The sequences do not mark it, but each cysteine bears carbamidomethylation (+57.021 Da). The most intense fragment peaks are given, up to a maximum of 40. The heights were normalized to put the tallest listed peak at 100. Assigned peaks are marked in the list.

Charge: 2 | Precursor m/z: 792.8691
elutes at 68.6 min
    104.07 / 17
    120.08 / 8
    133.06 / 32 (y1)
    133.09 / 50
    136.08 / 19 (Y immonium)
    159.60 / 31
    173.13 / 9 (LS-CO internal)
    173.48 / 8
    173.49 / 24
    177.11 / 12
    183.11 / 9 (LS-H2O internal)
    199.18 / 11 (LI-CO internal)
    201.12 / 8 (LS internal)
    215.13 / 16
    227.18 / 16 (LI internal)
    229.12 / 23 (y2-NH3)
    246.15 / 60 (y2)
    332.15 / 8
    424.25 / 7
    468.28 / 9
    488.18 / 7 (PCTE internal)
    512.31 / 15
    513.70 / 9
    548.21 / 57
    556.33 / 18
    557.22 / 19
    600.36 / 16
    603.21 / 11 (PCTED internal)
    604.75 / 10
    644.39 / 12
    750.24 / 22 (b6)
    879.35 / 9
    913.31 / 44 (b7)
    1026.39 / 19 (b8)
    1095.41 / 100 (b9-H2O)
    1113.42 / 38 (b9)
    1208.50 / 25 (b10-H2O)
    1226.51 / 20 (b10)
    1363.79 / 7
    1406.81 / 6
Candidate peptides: {"M[Oxidation]PCTEDYLSLILN": 0.98}
Elemental formula: C68H109N15O24S2 | Precursor mass error: +1.6 ppm | Species: Bos taurus | Specificity: one end was not made by the enzyme

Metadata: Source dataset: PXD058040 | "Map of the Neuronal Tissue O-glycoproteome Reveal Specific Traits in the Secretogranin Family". The sample was taken from Homo sapiens. Recorded for this sample: strain: SH-SY5Y; material: conditioned culture medium (secretome); genotype: wild type; medium: serum-free RPMI. Proteolytic enzyme: trypsin. Setup: Orbitrap Fusion, HCD.